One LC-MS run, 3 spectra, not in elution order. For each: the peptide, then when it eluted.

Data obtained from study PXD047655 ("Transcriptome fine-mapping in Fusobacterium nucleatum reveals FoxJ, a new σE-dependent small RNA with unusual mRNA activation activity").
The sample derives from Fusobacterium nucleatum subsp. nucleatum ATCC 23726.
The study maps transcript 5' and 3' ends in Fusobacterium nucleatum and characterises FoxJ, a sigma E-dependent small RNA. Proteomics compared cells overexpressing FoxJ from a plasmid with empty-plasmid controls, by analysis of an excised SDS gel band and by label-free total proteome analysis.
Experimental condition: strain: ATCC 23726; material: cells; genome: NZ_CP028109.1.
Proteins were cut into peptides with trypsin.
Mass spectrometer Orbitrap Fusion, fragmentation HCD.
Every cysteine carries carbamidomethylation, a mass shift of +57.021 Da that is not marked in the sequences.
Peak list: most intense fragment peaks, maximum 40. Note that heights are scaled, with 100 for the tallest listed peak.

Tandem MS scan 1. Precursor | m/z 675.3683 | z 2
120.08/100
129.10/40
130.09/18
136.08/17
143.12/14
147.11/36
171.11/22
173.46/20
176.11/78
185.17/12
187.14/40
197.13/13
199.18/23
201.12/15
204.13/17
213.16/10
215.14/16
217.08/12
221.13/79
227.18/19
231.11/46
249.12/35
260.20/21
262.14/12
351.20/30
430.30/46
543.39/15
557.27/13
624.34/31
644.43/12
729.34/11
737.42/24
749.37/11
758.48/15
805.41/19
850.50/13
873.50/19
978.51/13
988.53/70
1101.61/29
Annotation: 147.11 -> y1 +K, 260.20 -> y2 +L, 430.30 -> y4 +GL, 543.39 -> y5 +L, 644.43 -> y6 +T, 758.48 -> y7 +N, 873.50 -> y8 +D, 988.53 -> y9 +N(+0.98), 1101.61 -> y10 +L, 249.12 -> b2 +FT, 129.10 -> y1-H2O, 130.09 -> y1-NH3, 231.11 -> b2-H2O, 221.13 -> a2, 143.12 -> LG-CO internal, 171.11 -> LG internal, 187.14 -> TL-CO internal, 197.13 -> TL-H2O internal, 199.18 -> LL-CO internal, 215.14 -> TL internal, 227.18 -> LL internal, 120.08 -> F immonium
Top hit: FTLN(+0.98)DNTLGLLK
Confidence: very high, 99%
RT: 103.2 min

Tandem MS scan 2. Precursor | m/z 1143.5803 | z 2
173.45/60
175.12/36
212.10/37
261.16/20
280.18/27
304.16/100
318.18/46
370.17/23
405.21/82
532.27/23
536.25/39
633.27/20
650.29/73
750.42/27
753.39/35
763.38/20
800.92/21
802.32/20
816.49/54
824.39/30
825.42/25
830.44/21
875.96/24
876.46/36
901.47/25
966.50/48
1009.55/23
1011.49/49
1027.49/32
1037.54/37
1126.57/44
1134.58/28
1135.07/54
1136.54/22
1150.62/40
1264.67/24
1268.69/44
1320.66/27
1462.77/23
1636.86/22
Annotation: 261.16 -> y2 +NK, 318.18 -> y3 +G, 405.21 -> y4 +S, 536.25 -> y5 +M, 650.29 -> y6 +N, 763.38 -> y7 +I, 1136.54 -> y11, 1320.66 -> y13 +AL, 1462.77 -> y14 +K(+14.02), 824.39 -> b9, 966.50 -> b10 +K(+14.02), 1037.54 -> b11 +A, 1150.62 -> b12 +L, 1264.67 -> b13 +N, 1636.86 -> b17, 875.96 -> b18²⁺ +N, 633.27 -> y6-NH3, 212.10 -> b3-H2O, 370.17 -> b5-H2O, 753.39 -> b16-H2O²⁺, 1009.55 -> a11, 1134.58 -> prec-H2O²⁺, 1135.07 -> prec-NH3²⁺, 280.18 -> HK(+14.02) internal, 876.46 -> b18²⁺ iso1
Top hit: GTAASLGEHK(+14.02)ALNTGTINMSGNK
Confidence: high, 90%
RT: 56.3 min

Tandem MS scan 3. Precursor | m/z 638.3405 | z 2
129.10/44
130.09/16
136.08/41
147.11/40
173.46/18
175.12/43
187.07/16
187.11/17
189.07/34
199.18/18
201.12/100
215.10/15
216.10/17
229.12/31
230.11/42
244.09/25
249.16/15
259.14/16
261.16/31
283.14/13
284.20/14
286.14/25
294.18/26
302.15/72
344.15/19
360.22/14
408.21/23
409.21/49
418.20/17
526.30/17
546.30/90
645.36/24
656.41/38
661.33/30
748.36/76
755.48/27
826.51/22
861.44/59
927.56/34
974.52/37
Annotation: 147.11 -> y1 +K, 546.30 -> y4 +NRE, 661.33 -> y5 +N(+0.98), 748.36 -> y6 +S, 861.44 -> y7 +L, 974.52 -> y8 +L, 189.07 -> b2 +MG, 302.15 -> b3 +I, 129.10 -> y1-H2O, 130.09 -> y1-NH3, 284.20 -> GIL internal
Top hit: MGILLSN(+0.98)NREK
Confidence: very high, 98%
RT: 61.9 min